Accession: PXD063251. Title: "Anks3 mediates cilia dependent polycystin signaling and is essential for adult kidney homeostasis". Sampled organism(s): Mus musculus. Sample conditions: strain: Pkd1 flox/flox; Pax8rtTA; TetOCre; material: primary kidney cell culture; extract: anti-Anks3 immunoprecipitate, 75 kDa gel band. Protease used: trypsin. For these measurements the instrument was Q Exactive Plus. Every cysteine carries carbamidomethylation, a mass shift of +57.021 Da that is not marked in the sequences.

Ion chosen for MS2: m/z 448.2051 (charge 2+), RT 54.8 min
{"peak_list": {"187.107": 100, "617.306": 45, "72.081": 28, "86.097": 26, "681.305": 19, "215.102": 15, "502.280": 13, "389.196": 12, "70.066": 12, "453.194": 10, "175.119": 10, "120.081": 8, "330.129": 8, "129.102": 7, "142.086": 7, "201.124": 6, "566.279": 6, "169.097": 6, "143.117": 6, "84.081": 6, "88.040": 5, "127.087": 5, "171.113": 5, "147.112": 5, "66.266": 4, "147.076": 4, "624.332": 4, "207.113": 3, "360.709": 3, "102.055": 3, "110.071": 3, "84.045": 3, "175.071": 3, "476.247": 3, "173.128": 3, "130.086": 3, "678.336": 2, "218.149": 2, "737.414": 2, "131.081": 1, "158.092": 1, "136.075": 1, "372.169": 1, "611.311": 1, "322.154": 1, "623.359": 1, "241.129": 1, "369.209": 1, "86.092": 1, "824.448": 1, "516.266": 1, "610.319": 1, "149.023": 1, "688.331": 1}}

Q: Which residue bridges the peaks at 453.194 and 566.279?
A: The spacing of 113.085 matches leucine or isoleucine (L/I), whose residue mass is 113.084.

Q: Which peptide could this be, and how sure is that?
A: DVDIMM[Oxidation]R (confidence 90%) or DVDIM[Oxidation]MR (confidence 5%)

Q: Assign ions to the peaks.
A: 175.12 (y1) | 322.15 (y2) | 453.19 (y3) | 566.28 (y4) | 681.31 (y5) | 215.10 (b2) | 330.13 (b3) | 158.09 (y1-NH3) | 389.20 (y3-CH4SO) | 502.28 (y4-CH4SO) | 617.31 (y5-CH4SO) | 88.04 (a1) | 187.11 (a2) | 72.08 (V immonium) | 86.10 (L/I immonium)

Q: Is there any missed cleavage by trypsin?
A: Count: 0.

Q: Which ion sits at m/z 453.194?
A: Assignment for m/z 453.194: y3, i.e. the last 3 residues (MMR), charge 1+.

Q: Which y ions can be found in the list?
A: y1, y2, y3, y4 and y5.

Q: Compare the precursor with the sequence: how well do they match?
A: Taking 448.2042 as the calculated m/z, the error equals +1.9 ppm.